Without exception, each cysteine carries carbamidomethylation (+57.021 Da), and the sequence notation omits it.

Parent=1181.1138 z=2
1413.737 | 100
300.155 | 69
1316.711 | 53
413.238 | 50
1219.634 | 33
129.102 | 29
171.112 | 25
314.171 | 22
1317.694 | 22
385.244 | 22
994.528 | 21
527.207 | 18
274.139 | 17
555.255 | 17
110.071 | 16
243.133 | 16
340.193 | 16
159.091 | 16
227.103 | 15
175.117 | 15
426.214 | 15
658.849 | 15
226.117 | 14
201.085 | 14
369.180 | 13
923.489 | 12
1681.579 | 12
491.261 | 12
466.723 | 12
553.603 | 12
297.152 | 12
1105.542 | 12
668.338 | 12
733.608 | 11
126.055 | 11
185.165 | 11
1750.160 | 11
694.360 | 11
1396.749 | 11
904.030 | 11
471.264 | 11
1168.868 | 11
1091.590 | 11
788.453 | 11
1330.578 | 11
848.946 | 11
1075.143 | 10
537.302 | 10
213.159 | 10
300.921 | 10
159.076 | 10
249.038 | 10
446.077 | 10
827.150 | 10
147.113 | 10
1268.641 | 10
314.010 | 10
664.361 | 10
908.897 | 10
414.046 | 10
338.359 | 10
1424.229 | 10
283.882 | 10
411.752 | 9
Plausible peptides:
1. VAEIVYSWPPPQATQAGGFKSK [90%]
Mods: none; Chemical formula: C110H165N27O31; Theoretical neutral mass: 2360.2165 Da; Bonds covered: 9 of 21
Labelled peaks:
  147.113 y1+
  923.489 y9+
  994.528 y10+
  1219.634 y12+
  658.849 y13++
  1413.737 y14+
  171.112 b2+
  300.155 b3+
  413.238 b4+
  129.102 y1-H2O+
  385.244 a4+
  297.152 internal PQA
  314.171 internal AEI
  491.261 internal PPPQA
  159.091 immonium W

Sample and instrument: Sample conditions: run type: standard. Fragmented by HCD. Source: synthetic peptides.